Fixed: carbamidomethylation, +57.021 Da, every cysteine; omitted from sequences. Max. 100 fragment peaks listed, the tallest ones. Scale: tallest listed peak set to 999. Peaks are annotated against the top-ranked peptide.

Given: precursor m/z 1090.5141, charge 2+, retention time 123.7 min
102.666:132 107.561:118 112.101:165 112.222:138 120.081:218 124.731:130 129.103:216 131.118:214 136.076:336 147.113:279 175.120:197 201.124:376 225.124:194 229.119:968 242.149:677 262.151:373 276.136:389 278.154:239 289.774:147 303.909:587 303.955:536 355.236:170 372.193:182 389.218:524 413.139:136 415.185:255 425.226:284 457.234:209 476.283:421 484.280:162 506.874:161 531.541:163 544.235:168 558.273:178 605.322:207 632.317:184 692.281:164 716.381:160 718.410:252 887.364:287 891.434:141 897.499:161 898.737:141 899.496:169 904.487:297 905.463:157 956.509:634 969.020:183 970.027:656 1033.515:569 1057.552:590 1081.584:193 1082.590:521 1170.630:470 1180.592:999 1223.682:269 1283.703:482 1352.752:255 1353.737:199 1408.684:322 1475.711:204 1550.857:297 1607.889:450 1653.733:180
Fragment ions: 175.120 y1 +R; 262.151 y2 +S; 476.283 y4 +TI; 605.322 y5 +E; 718.410 y6 +L; 904.487 y8 +DA; 1033.515 y9 +E; 1180.592 y10 +F; 1408.684 y12 +DI; 229.119 b2 +VE; 457.234 b4 +LD; 887.364 b8; 201.124 a2; 415.185 int. LDAD; 120.081 Imm-F
Putative peptide: VELDADEDIFEDALETISR (firm)
Precursor error: -1.5 ppm; Intensity explained: 31%; Bond coverage: 12 of 18; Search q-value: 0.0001; From protein: Tetratricopeptide repeat protein 39B (Ttc39b, Q8BYY4); Position in protein: 8-26; Organism: Mus musculus; Precursor neutral mass: 2179.014 Da

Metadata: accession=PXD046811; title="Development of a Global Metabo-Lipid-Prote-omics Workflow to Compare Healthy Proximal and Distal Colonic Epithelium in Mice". The sample material stems from Mus musculus. Sample conditions: genotype: wild type; health: healthy. The digest was prepared with trypsin. Instrument = Q Exactive HF-X; fragmentation = HCD.